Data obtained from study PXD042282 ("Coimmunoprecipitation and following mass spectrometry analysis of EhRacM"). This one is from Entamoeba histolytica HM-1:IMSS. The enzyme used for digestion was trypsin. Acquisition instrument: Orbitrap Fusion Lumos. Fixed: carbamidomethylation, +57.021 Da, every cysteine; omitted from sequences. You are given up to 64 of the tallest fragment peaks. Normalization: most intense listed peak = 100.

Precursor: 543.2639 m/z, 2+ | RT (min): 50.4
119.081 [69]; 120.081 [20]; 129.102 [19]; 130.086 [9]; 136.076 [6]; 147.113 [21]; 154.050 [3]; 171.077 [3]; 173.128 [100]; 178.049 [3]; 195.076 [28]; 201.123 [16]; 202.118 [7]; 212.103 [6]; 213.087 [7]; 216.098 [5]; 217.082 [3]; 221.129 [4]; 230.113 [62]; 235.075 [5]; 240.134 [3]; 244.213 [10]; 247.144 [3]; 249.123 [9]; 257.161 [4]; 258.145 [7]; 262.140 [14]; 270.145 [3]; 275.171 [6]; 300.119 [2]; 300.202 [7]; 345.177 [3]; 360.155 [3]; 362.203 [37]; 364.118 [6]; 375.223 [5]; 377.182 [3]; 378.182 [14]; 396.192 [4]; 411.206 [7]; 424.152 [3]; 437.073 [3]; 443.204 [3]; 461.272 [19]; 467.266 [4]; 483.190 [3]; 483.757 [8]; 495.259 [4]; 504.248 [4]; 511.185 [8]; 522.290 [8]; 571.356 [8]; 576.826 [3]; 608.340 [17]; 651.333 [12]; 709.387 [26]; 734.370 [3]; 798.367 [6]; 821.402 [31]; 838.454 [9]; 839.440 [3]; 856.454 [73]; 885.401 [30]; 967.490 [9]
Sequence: SLSM[+15.9949]EFIDK
Chance of being right: 0.99
Mods: oxidation on M4; Calculated mass: 1084.5111 Da; Error: +2.0 ppm; Bond coverage: 7 of 8; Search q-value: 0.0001; Observed mass: 1084.513 Da; Residues whose order the peaks leave open: S1-L2
Peak labels:
ion	m/z
y1	147.113
y2	262.140
y3	375.223
y4	522.290
y5	651.333
y6	798.367
y7	885.401
y7 2+	443.204
b2	201.123
y1-H2O	129.102
y1-NH3	130.086
y6-CH4SO	734.370
y7-CH4SO	821.402
y7-CH4SO 2+	411.206
b3-H2O	270.145
a2	173.128
int SM[+15.9949]E	364.118
int M[+15.9949]EF	424.152
int SM[+15.9949]EF	511.185
imm F	120.081
Probable co-eluting peptide: TQFTFVSQK [z=2] - b2 230.113, y2 275.171, y3 362.203, b3 377.182, y4 461.272, y5 608.340, y6 709.387, y7 856.454